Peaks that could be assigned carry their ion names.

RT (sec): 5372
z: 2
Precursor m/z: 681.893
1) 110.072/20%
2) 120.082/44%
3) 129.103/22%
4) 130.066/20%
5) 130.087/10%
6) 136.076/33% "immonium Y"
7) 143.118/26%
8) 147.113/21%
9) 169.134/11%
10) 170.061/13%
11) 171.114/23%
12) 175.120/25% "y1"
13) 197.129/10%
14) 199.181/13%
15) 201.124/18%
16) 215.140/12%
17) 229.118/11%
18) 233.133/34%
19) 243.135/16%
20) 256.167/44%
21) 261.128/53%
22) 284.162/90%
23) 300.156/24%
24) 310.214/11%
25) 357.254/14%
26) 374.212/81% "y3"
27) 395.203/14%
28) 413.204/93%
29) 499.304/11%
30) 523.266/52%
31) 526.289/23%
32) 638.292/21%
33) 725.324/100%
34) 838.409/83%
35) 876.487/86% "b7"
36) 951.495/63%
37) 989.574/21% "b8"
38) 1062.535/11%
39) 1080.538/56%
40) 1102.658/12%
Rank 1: KYLEDVKLQAR
Assignment confidence: 0.40
Next best: FVGKTLETLPEK picked at isotope +1 (prob. 0.10)
The fragments do not clearly separate these candidates.
Precursor neutral mass: 1361.771 Da

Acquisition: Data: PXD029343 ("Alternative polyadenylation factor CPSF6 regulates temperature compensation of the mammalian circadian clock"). This one is from Homo sapiens. Conditions of this sample: strain: U-2 OS; material: cells. Proteins were proteolysed with trypsin. Measured on Q Exactive HF (HCD).